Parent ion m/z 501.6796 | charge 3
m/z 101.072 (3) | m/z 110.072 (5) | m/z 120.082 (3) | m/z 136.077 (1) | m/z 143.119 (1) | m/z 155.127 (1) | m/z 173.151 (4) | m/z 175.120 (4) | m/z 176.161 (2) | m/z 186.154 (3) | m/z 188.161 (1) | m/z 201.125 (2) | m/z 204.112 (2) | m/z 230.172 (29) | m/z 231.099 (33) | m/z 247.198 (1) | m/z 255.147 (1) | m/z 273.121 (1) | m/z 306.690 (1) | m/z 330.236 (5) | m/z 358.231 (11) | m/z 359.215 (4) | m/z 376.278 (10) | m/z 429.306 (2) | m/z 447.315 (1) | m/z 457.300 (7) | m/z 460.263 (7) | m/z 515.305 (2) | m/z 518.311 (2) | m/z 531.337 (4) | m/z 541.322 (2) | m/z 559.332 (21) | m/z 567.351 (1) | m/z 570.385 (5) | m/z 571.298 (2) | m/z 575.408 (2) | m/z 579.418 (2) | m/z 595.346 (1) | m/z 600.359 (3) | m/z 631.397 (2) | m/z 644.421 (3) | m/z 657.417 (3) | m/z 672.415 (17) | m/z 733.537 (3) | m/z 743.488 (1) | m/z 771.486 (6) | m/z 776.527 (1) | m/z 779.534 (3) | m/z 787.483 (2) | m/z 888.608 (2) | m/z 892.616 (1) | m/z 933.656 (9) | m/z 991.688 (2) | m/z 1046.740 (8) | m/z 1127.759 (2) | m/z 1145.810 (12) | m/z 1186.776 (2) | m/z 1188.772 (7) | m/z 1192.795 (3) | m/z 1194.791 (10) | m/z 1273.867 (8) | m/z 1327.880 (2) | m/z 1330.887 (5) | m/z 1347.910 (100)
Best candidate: [+229.1629]-QVISIK[+229.1629]K[+229.1629] (very high)
Mods: a TMT 6/10/11-plex tag on the N-terminus, a TMT 6/10/11-plex tag on K6 and a TMT 6/10/11-plex tag on K7
Elemental formula: C61[13C]12H130N13[15N]3O16
Calculated monoisotopic mass: 1502.0164 Da
Error: +0.4 ppm
Matched intensity: 27%
Backbone bonds with an ion: 6 of 6
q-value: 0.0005
Order taken from the database: none
Fragment matches:
- 376.278: y1
- 733.537: y2
- 933.656: y4
- 1046.740: y5
- 1145.810: y6
- 358.231: b1
- 457.300: b2
- 570.385: b3
- 657.417: b4
- 1127.759: b6
- 330.236: a1
- 429.306: a2
- 101.072: immonium Q
- 230.172: intact tag

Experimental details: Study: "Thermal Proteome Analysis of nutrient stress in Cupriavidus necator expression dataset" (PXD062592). Sample: Cupriavidus necator H16. Sample conditions: strain: H16; material: cells. Cleavage enzyme: trypsin. MS/MS acquired on Q Exactive. These are deconvoluted peaks, so an ion of higher charge, the precursor included, can appear at its 1+ m/z.